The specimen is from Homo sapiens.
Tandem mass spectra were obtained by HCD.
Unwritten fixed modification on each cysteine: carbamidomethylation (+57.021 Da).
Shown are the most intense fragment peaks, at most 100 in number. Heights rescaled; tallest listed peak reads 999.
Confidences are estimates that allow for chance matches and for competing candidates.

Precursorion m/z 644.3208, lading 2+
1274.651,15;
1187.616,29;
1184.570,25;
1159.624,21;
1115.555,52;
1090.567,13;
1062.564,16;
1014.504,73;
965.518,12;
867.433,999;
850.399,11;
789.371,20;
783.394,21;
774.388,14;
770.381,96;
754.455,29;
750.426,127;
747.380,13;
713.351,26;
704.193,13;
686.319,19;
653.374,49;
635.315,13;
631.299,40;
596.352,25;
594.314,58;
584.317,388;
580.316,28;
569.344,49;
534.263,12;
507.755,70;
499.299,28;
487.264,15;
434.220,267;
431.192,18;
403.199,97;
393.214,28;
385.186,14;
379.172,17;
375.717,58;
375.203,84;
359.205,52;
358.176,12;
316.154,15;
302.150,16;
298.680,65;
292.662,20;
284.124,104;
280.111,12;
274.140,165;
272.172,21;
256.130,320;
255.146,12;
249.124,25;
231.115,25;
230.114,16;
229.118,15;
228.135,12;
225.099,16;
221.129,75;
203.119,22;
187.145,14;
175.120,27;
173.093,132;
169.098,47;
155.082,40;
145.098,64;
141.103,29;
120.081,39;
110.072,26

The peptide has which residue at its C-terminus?
Arginine, R.

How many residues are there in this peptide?
13 residues.

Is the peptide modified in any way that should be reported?
None to report.

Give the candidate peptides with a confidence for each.
#1 TATFPGEPGASPR | 0.99

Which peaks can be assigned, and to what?
m/z 175.120: y1
m/z 272.172: y2
m/z 359.205: y3
m/z 487.264: y5
m/z 584.317: y6
m/z 292.662: y6²⁺
m/z 770.381: y8
m/z 867.433: y9
m/z 434.220: y9²⁺
m/z 1014.504: y10
m/z 507.755: y10²⁺
m/z 1115.555: y11
m/z 173.093: b2
m/z 274.140: b3
m/z 255.146: y2-NH3
m/z 155.082: b2-H2O
m/z 256.130: b3-H2O
m/z 403.199: b4-H2O
m/z 686.319: b7-H2O
m/z 145.098: a2
m/z 635.315: precursor-H2O²⁺
m/z 221.129: internal TF-CO
m/z 231.115: internal TF-H2O
m/z 249.124: internal TF
m/z 284.124: internal PGE
m/z 302.150: internal FPG
m/z 431.192: internal FPGE
m/z 120.081: Imm-F

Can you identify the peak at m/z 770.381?
The peak at m/z 770.381 belongs to y8, i.e. the last 8 residues (GEPGASPR), charge 1+.

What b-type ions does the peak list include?
b2 and b3.

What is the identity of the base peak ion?
m/z 867.433: y9, the last 9 residues (PGEPGASPR), charge 1+.

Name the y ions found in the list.
y1, y2, y3, y5, y6, y8, y9, y10 and y11.